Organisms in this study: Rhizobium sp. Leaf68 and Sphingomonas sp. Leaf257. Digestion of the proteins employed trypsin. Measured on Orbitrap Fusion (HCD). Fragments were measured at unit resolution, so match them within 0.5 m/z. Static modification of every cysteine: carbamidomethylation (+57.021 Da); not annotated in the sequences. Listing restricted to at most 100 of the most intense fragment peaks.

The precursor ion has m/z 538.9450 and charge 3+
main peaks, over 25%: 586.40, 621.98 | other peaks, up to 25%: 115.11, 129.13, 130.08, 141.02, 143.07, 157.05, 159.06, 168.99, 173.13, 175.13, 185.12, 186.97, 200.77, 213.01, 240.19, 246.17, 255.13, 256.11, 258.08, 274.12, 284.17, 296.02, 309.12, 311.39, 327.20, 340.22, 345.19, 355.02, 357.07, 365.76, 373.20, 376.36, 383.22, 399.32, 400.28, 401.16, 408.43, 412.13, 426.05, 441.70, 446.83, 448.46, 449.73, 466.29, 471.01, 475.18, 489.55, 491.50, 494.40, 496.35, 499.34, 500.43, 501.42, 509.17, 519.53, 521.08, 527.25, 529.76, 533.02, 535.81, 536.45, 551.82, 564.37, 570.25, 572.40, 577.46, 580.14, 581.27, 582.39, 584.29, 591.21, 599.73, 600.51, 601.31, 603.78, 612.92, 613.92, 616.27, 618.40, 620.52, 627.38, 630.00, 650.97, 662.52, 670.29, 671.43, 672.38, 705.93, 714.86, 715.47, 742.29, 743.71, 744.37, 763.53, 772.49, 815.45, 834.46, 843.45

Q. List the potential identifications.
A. ADNATAARDLAAEAVR
Confidence in the match: 98%

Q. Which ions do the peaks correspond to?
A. a2 (159.06), y1 (175.13), b2 (186.97), y2-H2O (256.11), y2 (274.12), y3-H2O (327.20), b4-NH3 (355.02), b11²⁺ (535.81), y6 (616.27), y12²⁺ (621.98), b14²⁺ (671.43), y14²⁺ (714.86), y15²⁺ (772.49)